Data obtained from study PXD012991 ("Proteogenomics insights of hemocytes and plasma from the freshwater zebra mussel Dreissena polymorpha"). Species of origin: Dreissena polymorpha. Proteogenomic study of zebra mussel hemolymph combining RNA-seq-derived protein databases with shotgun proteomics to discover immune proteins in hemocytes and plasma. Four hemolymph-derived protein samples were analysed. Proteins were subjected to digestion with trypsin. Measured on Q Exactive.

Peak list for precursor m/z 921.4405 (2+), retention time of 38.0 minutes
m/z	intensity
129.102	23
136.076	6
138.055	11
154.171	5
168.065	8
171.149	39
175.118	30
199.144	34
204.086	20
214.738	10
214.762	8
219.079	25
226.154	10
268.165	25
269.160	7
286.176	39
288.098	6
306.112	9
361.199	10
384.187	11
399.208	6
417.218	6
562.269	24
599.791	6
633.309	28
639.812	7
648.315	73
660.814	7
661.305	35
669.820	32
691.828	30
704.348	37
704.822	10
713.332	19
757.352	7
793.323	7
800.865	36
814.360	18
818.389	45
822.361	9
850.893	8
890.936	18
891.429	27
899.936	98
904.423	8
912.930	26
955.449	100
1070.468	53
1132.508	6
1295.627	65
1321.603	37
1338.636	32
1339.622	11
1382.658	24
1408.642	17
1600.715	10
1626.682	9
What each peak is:
mz,ion
955.449,y8
1070.468,y9
818.389,y7
286.176,b3
171.149,a2
1321.603,y11-NH3
704.348,y6
661.305,y11-NH3^2
199.144,b2
669.820,y11^2
1338.636,y11
175.118,y1
633.309,y5
912.930,precursor-NH3^2
268.165,b3-H2O
219.079,int SM
562.269,y4
713.332,y12^2
1408.642,y12-NH3
384.187,int PK[+43.0058]D
704.822,y12-NH3^2
361.199,y2
306.112,int SMS
1626.682,y14-NH3
822.361,y14^2
660.814,y11-H2O^2
269.160,int PK[+43.0058]
399.208,b4-H2O
417.218,b4
Peptide candidates:
* VVSMSPK[+43.0058]DHNAASNWR (probable)
Monoisotopic mass: 1840.8639 Da
Error: +1.4 ppm
Explained intensity: 57%
Cleavages seen: 12 of 15
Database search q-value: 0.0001
Organism: Dreissena polymorpha